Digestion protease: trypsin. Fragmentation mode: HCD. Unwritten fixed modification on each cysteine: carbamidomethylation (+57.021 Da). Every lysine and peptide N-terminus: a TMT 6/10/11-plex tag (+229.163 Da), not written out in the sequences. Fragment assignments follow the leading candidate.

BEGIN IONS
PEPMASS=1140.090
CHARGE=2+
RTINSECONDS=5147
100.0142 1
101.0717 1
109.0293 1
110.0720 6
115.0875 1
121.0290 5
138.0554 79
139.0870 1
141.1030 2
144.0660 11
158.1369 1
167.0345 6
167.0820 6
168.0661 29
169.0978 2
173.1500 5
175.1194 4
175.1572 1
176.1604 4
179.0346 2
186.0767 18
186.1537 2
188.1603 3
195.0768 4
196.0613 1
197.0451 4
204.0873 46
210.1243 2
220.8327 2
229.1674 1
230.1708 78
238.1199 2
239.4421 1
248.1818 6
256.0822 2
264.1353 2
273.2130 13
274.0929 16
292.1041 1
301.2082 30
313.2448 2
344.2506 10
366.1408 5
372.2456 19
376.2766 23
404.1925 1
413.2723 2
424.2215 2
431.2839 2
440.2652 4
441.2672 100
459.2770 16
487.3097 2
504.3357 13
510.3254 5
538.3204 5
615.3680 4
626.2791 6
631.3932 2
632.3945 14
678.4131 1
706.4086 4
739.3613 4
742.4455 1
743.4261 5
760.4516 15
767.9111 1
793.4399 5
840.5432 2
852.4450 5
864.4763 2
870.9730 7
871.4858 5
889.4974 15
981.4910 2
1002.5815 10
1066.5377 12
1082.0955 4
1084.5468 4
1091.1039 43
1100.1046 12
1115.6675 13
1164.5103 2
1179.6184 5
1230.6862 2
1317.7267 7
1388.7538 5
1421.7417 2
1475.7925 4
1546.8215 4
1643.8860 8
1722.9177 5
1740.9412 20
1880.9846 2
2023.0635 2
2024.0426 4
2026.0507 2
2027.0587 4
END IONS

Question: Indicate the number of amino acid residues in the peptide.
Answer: Length: 17 residues.

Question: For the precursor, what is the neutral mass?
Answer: The value is 2278.165 Da, the product of (m/z − 1.00728) and 2.

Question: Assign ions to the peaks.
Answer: [(376.2766, "y1"), (504.3357, "y2"), (632.3945, "y3"), (760.4516, "y4"), (889.4974, "y5"), (1002.5815, "y6"), (1115.6675, "y7"), (1230.6862, "y8"), (1317.7267, "y9"), (1388.7538, "y10"), (1475.7925, "y11"), (1546.8215, "y12"), (1643.8860, "y13"), (1740.9412, "y14"), (870.9730, "y14 2+"), (301.2082, "b1"), (372.2456, "b2"), (1164.5103, "b10"), (487.3097, "y2-NH3"), (615.3680, "y3-NH3"), (742.4455, "y4-H2O"), (743.4261, "y4-NH3"), (871.4858, "y5-H2O"), (1722.9177, "y14-H2O"), (1880.9846, "y16-H3PO4"), (441.2672, "b3-H3PO4"), (538.3204, "b4-H3PO4"), (706.4086, "b6-H3PO4"), (793.4399, "b7-H3PO4"), (864.4763, "b8-H3PO4"), (1066.5377, "b10-H3PO4"), (1179.6184, "b11-H3PO4"), (1421.7417, "b13-H3PO4"), (273.2130, "a1"), (344.2506, "a2"), (1091.1039, "parent-H3PO4 2+"), (141.1030, "int. PA-CO"), (169.0978, "int. PA"), (424.2215, "int. PPASA"), (101.0717, "Q immonium"), (230.1708, "whole tag")]

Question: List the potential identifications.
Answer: AAS[Phospho]PPASASDLIEQQQK - 99%

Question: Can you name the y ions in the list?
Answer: y1, y2, y3, y4, y5, y6, y7, y8, y9, y10, y11, y12, y13 and y14.

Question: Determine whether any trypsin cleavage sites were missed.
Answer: None were missed.

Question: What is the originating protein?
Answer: Striatin-interacting protein 1 (Strip1, Q8C079), residues 333 to 349.

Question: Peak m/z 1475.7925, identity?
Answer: The ion observed at m/z 1475.7925 is y11. It represents the last 11 residues (SASDLIEQQQK), charge 1+.